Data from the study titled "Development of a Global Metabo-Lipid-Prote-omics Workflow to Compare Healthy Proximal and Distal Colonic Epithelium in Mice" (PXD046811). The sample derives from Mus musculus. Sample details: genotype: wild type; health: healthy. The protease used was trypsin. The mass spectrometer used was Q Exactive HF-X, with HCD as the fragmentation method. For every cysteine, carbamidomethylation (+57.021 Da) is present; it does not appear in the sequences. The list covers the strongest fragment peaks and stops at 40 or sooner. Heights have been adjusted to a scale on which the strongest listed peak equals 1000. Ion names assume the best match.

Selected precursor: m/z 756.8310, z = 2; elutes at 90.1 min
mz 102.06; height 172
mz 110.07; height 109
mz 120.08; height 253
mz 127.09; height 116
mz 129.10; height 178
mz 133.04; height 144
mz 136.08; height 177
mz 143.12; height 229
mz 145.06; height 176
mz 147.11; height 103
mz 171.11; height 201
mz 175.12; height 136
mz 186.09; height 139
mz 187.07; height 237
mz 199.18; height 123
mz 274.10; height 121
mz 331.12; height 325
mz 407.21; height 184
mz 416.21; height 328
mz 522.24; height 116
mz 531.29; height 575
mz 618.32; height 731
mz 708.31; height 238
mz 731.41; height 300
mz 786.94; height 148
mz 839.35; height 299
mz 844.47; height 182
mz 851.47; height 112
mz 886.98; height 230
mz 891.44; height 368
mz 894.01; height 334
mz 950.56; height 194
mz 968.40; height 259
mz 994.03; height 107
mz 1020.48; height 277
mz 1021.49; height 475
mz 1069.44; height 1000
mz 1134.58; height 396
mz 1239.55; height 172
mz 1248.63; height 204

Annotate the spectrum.
175.12 is y1, 407.21 is y3, 522.24 is y4, 708.31 is y5, 839.35 is y6, 968.40 is y7, 1069.44 is y8, 1239.55 is y10, 145.06 is b2, 274.10 is b3, 331.12 is b4, 102.06 is Imm-E

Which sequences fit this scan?
SGEGITEMWDTMR
Assignment confidence: high
Apparently also in the isolation window: IIGVHQEDELLECLSPATSR [z=3] - 531.29 is y5, 618.32 is y6, 731.41 is y7, 891.44 is y8, 1020.48 is y9, 1021.49 is b9, 1134.58 is b10